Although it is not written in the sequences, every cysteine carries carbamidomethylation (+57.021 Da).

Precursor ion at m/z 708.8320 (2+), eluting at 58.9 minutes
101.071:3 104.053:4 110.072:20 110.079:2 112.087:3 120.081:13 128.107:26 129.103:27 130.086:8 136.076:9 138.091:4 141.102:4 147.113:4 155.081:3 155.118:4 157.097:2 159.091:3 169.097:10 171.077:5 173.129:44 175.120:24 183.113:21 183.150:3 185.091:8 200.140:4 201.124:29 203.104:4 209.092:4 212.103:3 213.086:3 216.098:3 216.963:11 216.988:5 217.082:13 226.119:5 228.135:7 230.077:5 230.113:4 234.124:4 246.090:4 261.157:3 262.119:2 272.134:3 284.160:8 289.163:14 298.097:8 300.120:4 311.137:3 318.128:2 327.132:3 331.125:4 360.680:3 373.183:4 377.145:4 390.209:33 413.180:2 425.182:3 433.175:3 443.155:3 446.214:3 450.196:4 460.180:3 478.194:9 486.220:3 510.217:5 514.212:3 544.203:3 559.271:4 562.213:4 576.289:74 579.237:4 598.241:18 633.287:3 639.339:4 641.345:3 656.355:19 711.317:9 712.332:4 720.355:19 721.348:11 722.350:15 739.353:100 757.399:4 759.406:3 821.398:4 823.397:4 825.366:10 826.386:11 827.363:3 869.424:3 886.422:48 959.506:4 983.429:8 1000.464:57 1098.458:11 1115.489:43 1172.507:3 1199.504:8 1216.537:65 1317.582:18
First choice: VTTDNFYWTNR
Reliability: 0.99
Other possibilities: nothing close
Modified residues: none
Molecular formula: C64H89N17O20
Mass error: +1.7 ppm
Matched intensity: 65%
Bond coverage: 10 of 10
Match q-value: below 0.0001
Residues whose order the peaks leave open: none
Fragment ions:
- 112.09: immonium R-NH3
- 120.08: immonium F
- 136.08: immonium Y
- 159.09: immonium W
- 173.13: a2
- 175.12: y1
- 183.11: b2-H2O
- 185.09: internal-TT-H2O
- 201.12: b2
- 203.10: internal-TT
- 216.10: internal-TN
- 217.08: internal-TD
- 230.08: internal-DN
- 234.12: internal-NF-CO
- 262.12: internal-NF
- 272.13: y2-NH3
- 284.16: b3-H2O
- 289.16: y2
- 300.12: internal-TTD-H2O
- 311.14: internal-FY
- 318.13: internal-TTD
- 331.13: internal-TDN
- 373.18: y3-NH3
- 377.15: internal-DNF
- 390.21: y3
- 425.18: internal-NFY
- 478.19: internal-TDNF
- 514.21: b5-NH3
- 576.29: y4
- 721.35: y5-H2O
- 739.35: y5
- 886.42: y6
- 983.43: y7-NH3
- 1000.46: y7
- 1098.46: y8-NH3
- 1115.49: y8
- 1199.50: y9-NH3
- 1216.54: y9
- 1317.58: y10

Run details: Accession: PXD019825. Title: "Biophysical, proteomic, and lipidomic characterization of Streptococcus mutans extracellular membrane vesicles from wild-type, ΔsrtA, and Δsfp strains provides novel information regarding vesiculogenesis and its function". The sample was obtained from Streptococcus mutans serotype C. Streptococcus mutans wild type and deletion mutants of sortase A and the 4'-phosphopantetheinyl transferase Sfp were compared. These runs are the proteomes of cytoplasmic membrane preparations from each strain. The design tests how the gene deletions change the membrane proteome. Protein cleavage by trypsin. The spectra were recorded on Q Exactive HF.